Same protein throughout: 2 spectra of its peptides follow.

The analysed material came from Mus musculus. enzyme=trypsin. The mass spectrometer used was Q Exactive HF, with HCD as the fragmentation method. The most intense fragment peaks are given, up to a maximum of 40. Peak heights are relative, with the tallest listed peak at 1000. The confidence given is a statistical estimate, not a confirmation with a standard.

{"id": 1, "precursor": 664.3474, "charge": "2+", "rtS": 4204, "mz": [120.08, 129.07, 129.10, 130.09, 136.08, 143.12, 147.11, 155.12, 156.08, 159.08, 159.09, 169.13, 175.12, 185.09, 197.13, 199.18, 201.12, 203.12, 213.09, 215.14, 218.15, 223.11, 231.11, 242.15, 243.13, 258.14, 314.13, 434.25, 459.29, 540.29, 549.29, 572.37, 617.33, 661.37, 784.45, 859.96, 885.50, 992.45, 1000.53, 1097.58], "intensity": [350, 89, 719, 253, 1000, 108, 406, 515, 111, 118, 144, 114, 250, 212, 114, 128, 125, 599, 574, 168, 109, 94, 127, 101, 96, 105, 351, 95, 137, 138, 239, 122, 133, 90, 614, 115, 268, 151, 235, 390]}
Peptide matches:
* VMPDTPDILQAK - confident, 99%
Ion assignments: {"147.11": "y1", "218.15": "y2", "459.29": "y4", "572.37": "y5", "784.45": "y7", "885.50": "y8", "1000.53": "y9", "1097.58": "y10", "549.29": "y10^2", "231.11": "b2", "129.10": "y1-H2O", "130.09": "y1-NH3", "201.12": "y2-NH3", "434.25": "y8-H2O^2", "540.29": "y10-H2O^2", "203.12": "a2", "314.13": "int. PDT"}

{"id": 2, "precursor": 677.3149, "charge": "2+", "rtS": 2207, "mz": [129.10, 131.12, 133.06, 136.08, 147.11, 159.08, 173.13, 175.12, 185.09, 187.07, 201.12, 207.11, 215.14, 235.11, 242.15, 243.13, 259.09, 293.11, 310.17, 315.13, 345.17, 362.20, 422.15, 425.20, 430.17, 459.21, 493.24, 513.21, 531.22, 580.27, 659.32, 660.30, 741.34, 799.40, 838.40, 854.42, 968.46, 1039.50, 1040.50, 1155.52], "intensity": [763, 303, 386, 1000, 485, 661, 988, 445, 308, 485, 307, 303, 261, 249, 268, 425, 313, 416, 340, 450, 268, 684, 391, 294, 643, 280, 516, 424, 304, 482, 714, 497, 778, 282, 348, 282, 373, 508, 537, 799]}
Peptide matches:
* DAQANITNTN[Deamidated]YK - probable, 90%
* DAQANITN[Deamidated]TNYK - unlikely, 5%
Positional isomers that this scan does not fully resolve.
Ion assignments (first sequence): {"147.11": "y1", "310.17": "y2", "425.20": "y3", "741.34": "y6", "854.42": "y7", "968.46": "y8", "1039.50": "y9", "187.07": "b2", "315.13": "b3", "129.10": "y1-H2O", "159.08": "a2", "136.08": "immonium Y", "1040.50": "y9 M+1"}

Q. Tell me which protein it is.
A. Nebulin (Neb, A0A571BF58).